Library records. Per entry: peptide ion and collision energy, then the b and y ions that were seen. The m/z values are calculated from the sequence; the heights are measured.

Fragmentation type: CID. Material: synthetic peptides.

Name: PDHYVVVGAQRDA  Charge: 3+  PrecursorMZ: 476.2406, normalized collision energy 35
    205.082   2 y2+
    213.087   1 b2+
    245.124   5 y4++
    257.108   2 b4++
    280.643   6 y5++
    306.642   9 b5++
    309.154   25 y6++
    350.146   3 b3+
    356.177   35 b6++
    358.688   54 y7++
    361.183   11 y3+
    405.711   75 b7++
    408.222   10 y8++
    434.222   17 b8++
    457.756   4 y9++
    469.740   9 b9++
    489.242   36 y4+
    513.209   4 b4+
    533.769   11 b10++
    539.288   2 y10++
    560.279   25 y5+
    607.817   1 y11++
    611.820   5 b11++
    612.278   26 b5+
    617.300   100 y6+
    669.333   14 b12++
    711.346   56 b6+
    716.369   23 y7+
    810.414   17 b7+
    815.437   4 y8+
    867.436   2 b8+

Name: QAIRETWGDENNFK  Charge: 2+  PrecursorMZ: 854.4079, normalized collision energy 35
    294.181   10 y2+
    313.187   3 b3+
    408.224   7 y3+
    443.233   4 b7++
    469.288   6 b4+
    505.222   13 y8++
    522.267   23 y4+
    593.778   1 b10++
    598.331   14 b5+
    620.267   2 y10++
    650.799   4 b11++
    651.310   83 y5+
    698.318   19 y11++
    699.378   32 b6+
    707.821   6 b12++
    754.860   6 y12++
    766.337   8 y6+
    781.355   21 b13++
    790.379   47 y13++
    823.358   45 y7+
    885.458   24 b7+
    942.479   12 b8+
    1009.437   15 y8+
    1057.506   100 b9+
    1110.485   12 y9+
    1186.549   28 b10+
    1239.528   8 y10+
    1300.592   16 b11+
    1395.629   3 y11+
    1414.635   10 b12+
    1508.713   2 y12+
    1561.703   8 b13+
    1579.750   2 y13+

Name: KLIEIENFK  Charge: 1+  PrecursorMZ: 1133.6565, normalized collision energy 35
    355.270   2 b3+
    408.224   7 y3+
    484.313   14 b4+
    537.267   16 y4+
    597.397   26 b5+
    650.351   42 y5+
    726.440   42 b6+
    779.393   22 y6+
    840.483   28 b7+
    892.477   26 y7+
    987.551   100 b8+
    1005.562   66 y8+

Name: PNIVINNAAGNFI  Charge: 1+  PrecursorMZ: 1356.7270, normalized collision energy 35
    424.255   4 b4+
    450.235   1 y4+
    521.272   3 y5+
    537.340   7 b5+
    592.309   2 y6+
    651.382   8 b6+
    706.352   7 y7+
    765.425   12 b7+
    820.395   19 y8+
    836.462   17 b8+
    907.500   18 b9+
    933.479   18 y9+
    964.521   16 b10+
    1032.547   2 y10+
    1078.564   34 b11+
    1145.631   5 y11+
    1225.632   100 b12+
    1259.674   1 y12+

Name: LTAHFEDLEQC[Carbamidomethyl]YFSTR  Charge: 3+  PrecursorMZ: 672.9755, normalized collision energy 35
    215.139   3 b2+
    276.167   11 y2+
    286.176   1 b3+
    337.169   7 y5++
    363.199   58 y3+
    407.690   2 b7++
    417.184   22 y6++
    423.235   2 b4+
    464.232   10 b8++
    481.213   55 y7++
    510.267   100 y4+
    528.753   37 b9++
    545.735   16 y8++
    570.303   5 b5+
    592.783   74 b10++
    602.277   16 y9++
    659.790   12 y10++
    699.346   13 b6+
    724.312   3 y11++
    754.330   57 b12++
    797.846   3 y12++
    814.373   26 b7+
    827.864   52 b13++
    833.361   76 y6+
    866.375   1 y13++
    871.380   19 b14++
    901.894   3 y14++
    921.904   7 b15++
    927.457   37 b8+
    961.420   36 y7+
    1056.500   48 b9+
    1090.462   5 y8+
    1184.558   13 b10+
    1344.589   3 b11+

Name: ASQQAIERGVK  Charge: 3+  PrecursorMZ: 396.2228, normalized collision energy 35
    159.076   9 b2+
    294.677   2 y5++
    351.219   4 y6++
    386.737   7 y7++
    442.733   2 b8++
    450.767   24 y8++
    486.231   2 b5+
    514.796   100 y9++
    558.312   39 y10++